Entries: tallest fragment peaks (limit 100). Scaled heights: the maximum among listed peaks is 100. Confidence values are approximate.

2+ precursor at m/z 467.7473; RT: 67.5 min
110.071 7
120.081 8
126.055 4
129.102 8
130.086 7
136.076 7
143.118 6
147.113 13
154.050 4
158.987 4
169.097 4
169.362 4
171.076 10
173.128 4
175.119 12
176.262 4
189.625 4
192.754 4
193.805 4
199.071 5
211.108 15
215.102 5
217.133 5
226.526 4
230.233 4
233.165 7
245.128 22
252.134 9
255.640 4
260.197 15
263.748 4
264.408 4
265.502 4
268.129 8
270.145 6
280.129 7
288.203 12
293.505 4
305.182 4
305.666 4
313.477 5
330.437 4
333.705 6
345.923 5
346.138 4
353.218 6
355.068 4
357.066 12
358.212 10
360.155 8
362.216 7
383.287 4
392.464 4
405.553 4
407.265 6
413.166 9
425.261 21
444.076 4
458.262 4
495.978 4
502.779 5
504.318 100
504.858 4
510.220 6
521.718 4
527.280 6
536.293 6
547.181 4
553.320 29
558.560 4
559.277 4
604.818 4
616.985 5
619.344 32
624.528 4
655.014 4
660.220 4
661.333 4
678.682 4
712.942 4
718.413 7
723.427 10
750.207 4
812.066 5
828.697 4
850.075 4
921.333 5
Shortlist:
* ESVDPFIK	99%
Modifications: none | Calculated monoisotopic mass: 933.4807 Da | Intensity explained: 35% | Source protein: Uncharacterized protein (CHLRE_02g095146v5, A8JEG6) | Position in protein: 142-149 | Measured neutral mass: 933.480 Da
Matched peaks: {"immonium F": 120.081, "y1-H2O": 129.102, "y1-NH3": 130.086, "y1": 147.113, "b2-H2O": 199.071, "y2": 260.197, "int. PFI": 358.212, "int. DPF": 360.155, "y3": 407.265, "b4-H2O": 413.166, "y4": 504.318, "b5-H2O": 510.220, "y5": 619.344, "y6": 718.413}

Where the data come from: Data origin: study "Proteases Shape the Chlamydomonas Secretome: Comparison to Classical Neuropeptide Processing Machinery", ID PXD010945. The biological source of the sample is Chlamydomonas reinhardtii. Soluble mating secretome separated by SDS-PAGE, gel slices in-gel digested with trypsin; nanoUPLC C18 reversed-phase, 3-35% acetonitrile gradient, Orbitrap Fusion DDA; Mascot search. Sample conditions: material: soluble secretome of mating gametes; extract: SDS-PAGE gel slice, tryptic digest. Protease used: trypsin. Data were collected on Orbitrap Fusion.